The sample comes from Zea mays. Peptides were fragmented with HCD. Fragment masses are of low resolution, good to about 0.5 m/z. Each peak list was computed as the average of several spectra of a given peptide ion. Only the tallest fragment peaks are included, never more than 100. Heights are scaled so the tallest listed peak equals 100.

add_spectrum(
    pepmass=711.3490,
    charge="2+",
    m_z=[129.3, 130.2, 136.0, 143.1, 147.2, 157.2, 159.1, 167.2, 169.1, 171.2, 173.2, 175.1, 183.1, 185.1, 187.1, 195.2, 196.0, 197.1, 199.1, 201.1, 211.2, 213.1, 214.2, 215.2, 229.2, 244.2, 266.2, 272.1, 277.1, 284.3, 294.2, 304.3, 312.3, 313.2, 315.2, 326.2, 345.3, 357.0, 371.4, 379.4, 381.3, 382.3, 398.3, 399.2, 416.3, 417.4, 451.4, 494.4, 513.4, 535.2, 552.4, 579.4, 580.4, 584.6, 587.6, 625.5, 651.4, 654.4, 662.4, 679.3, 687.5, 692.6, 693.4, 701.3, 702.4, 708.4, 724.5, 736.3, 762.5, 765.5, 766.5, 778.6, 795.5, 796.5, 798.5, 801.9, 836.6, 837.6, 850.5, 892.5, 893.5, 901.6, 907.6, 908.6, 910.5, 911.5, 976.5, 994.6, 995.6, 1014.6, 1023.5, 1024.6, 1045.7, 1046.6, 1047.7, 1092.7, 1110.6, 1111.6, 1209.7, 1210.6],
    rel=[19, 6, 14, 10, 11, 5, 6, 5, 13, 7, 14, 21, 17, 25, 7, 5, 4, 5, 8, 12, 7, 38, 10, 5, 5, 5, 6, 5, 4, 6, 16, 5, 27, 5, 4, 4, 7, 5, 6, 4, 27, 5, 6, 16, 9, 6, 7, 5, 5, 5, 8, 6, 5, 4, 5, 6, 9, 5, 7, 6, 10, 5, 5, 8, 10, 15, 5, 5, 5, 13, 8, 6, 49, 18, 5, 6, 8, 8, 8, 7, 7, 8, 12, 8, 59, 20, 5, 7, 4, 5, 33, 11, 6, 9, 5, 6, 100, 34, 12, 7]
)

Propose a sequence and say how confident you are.
DPVSIDSGVTFER, probability 99%

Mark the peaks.
175.1 y1, 304.3 y2, 451.4 y3, 552.4 y4, 651.4 y5, 708.4 y6, 795.5 y7, 398.3 y7++, 910.5 y8, 1023.5 y9, 1110.6 y10, 1209.7 y11, 213.1 b2, 312.3 b3, 399.2 b4, 157.2 y1-H2O, 892.5 y8-H2O, 1092.7 y10-H2O, 195.2 b2-H2O, 294.2 b3-H2O, 381.3 b4-H2O, 494.4 b5-H2O, 185.1 a2, 284.3 a3, 702.4 parent-H2O++, 382.3 b4-H2O iso1, 796.5 y7 iso1, 911.5 y8 iso1, 1024.6 y9 iso1, 1111.6 y10 iso1, 1210.6 y11 iso1

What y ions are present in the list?
y1, y2, y3, y4, y5, y6, y7, y8, y9, y10 and y11.